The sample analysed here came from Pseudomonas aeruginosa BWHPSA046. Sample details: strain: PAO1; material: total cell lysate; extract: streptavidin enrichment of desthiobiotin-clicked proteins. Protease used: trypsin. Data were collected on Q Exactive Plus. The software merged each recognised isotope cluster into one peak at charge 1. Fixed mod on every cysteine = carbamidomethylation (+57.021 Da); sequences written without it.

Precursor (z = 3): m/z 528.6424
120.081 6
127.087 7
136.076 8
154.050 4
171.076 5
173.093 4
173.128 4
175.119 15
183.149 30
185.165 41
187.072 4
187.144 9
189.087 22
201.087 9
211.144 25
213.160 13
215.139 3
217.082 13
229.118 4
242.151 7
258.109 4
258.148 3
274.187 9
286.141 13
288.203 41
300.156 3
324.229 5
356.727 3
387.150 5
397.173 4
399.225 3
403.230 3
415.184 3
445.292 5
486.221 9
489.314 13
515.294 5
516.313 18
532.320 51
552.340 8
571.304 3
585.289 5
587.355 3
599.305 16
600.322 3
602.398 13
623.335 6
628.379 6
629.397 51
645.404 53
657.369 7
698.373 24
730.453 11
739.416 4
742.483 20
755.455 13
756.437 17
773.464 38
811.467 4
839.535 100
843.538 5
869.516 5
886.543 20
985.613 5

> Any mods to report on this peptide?
Yes, as follows: carbamylation on K12.

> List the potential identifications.
VIAEGEVLQLSK(carb)VR
How sure: 90%

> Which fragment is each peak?
645.404 is y5, 532.320 is y4, 185.165 is a2, 773.464 is y6, 698.373 is b7, 886.543 is y7, 756.437 is y6-NH3, 599.305 is b6, 175.119 is y1, 213.160 is b2, 286.141 is GEV internal, 755.455 is y6-H2O, 274.187 is y2, 628.379 is y5-NH3, 445.292 is y3, 515.294 is y4-NH3, 985.613 is y8, 387.150 is AEGE internal, 869.516 is y7-NH3, 258.109 is AEG internal, 811.467 is b8, 571.304 is a6, 258.148 is y4-NH3²⁺, 399.225 is GEVL internal, 415.184 is EGEV internal

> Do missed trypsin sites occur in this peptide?
No site was missed.

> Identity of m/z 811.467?
m/z 811.467 represents b8, namely the first 8 residues (VIAEGEVL), charge 1+.

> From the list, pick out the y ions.
y1, y2, y3, y4, y5, y6, y7 and y8.